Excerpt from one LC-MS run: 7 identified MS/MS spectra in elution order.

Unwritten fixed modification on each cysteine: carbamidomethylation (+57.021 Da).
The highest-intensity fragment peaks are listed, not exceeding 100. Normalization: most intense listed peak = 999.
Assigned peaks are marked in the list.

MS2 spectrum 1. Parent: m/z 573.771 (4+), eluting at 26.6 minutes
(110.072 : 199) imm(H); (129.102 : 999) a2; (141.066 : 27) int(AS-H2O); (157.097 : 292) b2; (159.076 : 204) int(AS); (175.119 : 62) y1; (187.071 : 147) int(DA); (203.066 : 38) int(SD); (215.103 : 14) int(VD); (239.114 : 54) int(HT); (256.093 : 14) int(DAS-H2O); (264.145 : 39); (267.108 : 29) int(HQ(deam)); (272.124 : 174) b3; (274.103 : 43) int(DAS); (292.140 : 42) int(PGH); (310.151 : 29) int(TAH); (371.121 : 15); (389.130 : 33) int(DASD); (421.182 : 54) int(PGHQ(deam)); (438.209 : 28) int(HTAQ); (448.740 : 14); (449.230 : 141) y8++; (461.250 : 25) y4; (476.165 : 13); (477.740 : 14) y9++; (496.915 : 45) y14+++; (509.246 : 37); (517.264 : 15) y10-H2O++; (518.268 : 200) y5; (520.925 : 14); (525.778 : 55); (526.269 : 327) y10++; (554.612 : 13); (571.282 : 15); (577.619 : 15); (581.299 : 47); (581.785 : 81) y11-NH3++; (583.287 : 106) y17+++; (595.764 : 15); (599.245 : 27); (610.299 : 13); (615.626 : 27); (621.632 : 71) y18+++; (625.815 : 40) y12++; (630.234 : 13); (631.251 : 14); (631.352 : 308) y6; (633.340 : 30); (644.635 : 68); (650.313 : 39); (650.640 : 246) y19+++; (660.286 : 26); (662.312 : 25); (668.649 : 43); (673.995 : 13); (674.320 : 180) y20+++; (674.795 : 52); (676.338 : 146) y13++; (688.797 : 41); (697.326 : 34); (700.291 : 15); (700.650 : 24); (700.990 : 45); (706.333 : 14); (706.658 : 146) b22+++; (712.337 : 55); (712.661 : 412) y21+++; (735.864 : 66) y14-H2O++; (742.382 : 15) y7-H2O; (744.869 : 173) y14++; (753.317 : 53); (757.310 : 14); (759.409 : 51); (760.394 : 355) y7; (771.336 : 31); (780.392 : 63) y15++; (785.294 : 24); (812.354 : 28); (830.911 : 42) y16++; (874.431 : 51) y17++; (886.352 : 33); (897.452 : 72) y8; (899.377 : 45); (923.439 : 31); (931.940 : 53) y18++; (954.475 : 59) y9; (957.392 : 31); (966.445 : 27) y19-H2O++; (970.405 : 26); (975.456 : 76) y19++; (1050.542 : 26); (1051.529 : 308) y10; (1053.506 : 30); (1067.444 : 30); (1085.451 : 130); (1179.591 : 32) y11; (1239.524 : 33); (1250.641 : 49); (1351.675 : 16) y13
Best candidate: GVDASDSTAHTAQPGHQ(deam)LGNTAR 99%
Chemical formula: C92H146N32O37; Explained intensity: 80%; Order taken from the database: G1-V2, N20-A22

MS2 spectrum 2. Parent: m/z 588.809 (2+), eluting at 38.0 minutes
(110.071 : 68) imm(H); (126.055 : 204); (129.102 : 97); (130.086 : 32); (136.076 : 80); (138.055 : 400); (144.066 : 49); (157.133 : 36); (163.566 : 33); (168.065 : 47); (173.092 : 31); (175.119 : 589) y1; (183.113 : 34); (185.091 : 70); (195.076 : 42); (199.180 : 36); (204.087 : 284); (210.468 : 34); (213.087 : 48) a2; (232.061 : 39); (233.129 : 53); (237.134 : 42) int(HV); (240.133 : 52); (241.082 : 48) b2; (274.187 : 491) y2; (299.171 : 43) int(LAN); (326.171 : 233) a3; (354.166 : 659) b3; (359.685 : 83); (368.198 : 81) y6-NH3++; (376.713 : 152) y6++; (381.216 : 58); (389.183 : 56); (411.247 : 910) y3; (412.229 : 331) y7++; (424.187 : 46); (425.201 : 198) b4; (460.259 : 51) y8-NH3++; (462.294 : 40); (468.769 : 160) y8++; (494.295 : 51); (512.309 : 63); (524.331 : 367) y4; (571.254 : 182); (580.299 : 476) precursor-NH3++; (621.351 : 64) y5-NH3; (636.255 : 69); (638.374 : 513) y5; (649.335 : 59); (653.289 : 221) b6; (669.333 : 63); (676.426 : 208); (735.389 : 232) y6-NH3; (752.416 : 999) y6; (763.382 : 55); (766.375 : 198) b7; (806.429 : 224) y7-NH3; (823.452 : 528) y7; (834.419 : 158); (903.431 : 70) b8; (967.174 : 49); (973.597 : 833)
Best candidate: (pyro)-QELANNLHVR 99%
Chemical formula: C50H81N17O16; Explained intensity: 68%; Order taken from the database: Q1-E2

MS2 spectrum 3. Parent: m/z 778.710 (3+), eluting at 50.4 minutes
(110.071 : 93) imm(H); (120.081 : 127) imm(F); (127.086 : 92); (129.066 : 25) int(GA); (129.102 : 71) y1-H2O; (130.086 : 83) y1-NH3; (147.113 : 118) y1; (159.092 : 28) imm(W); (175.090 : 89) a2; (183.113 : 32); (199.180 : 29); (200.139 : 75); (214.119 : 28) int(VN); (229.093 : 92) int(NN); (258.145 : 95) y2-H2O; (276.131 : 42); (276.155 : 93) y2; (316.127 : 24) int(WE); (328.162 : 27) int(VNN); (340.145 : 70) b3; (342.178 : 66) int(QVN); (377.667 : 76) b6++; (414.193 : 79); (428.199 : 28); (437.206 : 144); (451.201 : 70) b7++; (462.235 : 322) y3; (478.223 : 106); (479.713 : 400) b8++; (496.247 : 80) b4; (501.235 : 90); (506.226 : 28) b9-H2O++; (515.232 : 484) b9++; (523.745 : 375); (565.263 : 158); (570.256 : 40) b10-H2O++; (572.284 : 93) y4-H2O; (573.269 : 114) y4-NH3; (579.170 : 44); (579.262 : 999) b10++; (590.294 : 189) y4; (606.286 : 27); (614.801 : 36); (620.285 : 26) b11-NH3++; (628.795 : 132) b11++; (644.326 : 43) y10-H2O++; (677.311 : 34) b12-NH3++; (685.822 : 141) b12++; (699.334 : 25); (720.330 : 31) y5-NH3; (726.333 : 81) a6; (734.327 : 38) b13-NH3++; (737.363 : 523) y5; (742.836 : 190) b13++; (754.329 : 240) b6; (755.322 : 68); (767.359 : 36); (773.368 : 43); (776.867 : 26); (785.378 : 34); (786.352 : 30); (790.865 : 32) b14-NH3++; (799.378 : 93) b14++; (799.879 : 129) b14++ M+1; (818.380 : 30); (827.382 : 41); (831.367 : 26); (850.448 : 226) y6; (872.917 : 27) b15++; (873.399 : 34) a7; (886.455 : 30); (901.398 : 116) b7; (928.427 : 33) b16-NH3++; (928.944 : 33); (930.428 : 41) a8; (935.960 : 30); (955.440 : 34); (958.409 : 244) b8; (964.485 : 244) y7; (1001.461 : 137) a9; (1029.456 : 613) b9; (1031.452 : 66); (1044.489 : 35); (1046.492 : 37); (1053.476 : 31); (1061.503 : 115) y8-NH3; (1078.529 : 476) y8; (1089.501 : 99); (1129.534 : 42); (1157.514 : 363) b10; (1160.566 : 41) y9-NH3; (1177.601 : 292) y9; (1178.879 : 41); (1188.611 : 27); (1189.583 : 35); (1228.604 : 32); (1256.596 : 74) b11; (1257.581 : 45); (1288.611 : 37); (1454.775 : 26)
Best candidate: AMHREEFGAQVNNLFQWEK 99%
Chemical formula: C104H152N30O30S; Explained intensity: 79%; Order taken from the database: A1-H3

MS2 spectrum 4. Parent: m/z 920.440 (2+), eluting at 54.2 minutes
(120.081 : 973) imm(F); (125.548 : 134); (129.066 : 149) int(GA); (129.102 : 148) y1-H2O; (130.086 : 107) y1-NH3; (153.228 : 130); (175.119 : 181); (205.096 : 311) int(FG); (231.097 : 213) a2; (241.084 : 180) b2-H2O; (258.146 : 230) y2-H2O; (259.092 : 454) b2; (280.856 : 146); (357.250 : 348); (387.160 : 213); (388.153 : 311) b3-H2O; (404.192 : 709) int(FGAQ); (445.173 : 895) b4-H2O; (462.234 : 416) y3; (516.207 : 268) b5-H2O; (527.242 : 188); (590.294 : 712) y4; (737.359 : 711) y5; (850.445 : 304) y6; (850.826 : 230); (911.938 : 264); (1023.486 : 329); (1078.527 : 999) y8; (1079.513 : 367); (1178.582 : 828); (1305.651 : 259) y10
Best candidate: EEFGAQVNNLFQWEK picked at isotope +1 85%
Chemical formula: C84H119N21O26; Explained intensity: 71%; Order taken from the database: F3-A5, Q6-V7, W13-K15

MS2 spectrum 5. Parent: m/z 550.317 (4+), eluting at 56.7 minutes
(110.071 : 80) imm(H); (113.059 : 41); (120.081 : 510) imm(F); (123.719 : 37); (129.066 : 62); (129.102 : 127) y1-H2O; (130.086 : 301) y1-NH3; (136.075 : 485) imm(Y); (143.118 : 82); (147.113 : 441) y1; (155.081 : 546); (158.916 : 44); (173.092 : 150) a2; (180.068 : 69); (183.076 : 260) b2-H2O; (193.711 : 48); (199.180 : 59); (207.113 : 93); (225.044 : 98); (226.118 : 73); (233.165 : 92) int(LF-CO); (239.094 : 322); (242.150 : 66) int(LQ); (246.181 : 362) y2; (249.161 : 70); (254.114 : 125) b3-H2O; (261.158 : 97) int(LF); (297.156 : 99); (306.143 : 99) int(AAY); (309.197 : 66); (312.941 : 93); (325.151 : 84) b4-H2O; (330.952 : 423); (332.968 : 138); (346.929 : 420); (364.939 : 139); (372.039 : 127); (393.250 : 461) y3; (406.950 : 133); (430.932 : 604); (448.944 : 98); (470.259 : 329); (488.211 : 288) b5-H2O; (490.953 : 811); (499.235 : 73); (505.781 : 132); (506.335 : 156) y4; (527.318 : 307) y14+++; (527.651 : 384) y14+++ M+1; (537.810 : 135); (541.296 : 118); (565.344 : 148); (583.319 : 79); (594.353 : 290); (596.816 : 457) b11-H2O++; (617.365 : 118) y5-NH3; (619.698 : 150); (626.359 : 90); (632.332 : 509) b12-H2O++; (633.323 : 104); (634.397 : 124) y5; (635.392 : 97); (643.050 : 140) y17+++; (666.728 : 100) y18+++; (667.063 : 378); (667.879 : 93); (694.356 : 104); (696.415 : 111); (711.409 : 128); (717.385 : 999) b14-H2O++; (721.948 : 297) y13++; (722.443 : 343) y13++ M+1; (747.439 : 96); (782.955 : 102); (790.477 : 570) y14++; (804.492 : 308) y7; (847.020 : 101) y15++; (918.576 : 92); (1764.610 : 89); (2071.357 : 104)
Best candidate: EAAAYLHGRLQALGLQLFVK 99%
Chemical formula: C102H164N28O26; Explained intensity: 53%; Order taken from the database: E1-A2, A4-Y5, G8-L13, G14-L15

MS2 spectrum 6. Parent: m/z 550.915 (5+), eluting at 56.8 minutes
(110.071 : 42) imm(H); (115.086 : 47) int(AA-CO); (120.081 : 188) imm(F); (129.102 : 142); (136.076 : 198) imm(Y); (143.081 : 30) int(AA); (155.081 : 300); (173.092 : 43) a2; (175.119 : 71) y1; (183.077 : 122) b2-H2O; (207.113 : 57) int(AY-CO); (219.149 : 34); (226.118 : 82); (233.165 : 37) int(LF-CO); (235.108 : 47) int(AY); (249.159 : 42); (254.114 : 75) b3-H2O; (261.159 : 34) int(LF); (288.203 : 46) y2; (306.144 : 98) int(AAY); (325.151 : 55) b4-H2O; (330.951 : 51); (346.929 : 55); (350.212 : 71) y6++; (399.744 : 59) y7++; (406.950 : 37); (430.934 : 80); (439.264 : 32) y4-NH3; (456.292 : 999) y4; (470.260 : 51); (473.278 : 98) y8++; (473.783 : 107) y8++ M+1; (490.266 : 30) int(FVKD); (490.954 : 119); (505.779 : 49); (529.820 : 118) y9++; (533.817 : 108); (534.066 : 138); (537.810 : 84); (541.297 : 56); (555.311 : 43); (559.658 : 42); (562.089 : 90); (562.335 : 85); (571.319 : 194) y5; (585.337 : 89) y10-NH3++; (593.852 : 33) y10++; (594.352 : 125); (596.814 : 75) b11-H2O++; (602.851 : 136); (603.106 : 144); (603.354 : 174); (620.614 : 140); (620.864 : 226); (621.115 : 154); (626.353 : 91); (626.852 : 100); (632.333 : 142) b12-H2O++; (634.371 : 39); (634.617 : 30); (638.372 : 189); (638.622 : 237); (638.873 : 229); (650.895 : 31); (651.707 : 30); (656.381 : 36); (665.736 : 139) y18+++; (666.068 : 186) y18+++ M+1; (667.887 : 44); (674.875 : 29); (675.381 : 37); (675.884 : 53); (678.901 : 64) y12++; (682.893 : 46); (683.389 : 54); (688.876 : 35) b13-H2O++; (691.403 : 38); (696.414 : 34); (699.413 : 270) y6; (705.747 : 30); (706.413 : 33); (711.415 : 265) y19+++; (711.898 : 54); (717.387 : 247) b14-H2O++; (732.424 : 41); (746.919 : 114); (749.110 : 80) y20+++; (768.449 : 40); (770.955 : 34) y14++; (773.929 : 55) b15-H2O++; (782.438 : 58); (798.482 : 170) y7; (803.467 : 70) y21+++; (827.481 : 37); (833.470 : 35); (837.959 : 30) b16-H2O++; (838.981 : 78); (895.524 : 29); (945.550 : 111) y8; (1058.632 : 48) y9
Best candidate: EAAAYLHGRLQALGLQLFVKDPALR 99%
Chemical formula: C126H204N36O33; Explained intensity: 52%; Order taken from the database: E1-A4, G8-Q11, A12-L13, G14-L15, P22-A23

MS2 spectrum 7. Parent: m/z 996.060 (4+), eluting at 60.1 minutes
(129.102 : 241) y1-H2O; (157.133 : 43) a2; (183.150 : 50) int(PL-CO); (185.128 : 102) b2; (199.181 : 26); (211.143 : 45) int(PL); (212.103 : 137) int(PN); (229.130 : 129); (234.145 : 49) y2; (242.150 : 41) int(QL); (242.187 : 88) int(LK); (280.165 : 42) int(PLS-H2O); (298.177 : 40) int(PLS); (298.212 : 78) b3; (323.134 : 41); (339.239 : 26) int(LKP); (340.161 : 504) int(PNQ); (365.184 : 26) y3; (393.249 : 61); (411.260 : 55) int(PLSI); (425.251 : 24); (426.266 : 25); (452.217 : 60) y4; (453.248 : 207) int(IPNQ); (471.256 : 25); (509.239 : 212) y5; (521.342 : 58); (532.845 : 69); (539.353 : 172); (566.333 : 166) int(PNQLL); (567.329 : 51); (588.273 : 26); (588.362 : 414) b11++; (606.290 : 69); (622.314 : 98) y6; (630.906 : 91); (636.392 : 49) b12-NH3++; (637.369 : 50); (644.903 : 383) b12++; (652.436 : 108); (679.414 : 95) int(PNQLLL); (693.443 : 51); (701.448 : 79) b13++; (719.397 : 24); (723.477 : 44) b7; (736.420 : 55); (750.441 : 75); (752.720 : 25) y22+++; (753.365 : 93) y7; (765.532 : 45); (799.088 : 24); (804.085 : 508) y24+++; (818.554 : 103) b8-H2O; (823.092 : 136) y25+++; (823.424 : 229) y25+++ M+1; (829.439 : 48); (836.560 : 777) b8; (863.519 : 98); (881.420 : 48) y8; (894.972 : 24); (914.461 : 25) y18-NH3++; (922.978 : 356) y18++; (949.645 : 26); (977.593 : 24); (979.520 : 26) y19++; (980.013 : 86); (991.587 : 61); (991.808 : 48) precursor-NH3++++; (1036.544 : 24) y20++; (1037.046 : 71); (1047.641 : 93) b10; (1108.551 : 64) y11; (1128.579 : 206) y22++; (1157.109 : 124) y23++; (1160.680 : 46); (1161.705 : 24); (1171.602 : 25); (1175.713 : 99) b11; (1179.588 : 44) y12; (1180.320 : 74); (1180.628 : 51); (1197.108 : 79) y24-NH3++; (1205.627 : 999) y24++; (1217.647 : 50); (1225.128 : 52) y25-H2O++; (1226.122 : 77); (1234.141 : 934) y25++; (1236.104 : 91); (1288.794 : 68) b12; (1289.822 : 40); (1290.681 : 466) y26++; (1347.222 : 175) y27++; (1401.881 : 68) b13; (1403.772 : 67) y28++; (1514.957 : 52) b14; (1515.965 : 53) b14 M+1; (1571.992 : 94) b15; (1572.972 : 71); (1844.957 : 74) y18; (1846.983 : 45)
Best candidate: ALLKPLSIPNQLLLGPGPSNLPPRIMAAGGLQMIGSMSK 99%
Chemical formula: C178H306N48O48S3; Explained intensity: 80%; Order taken from the database: A1-L2, K4-S7, P9-N10, P18-S19, P22-A27, G29-L31, S38-K39

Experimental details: Sample organism: Homo sapiens. The digestion used trypsin. Precursor fragmentation: HCD.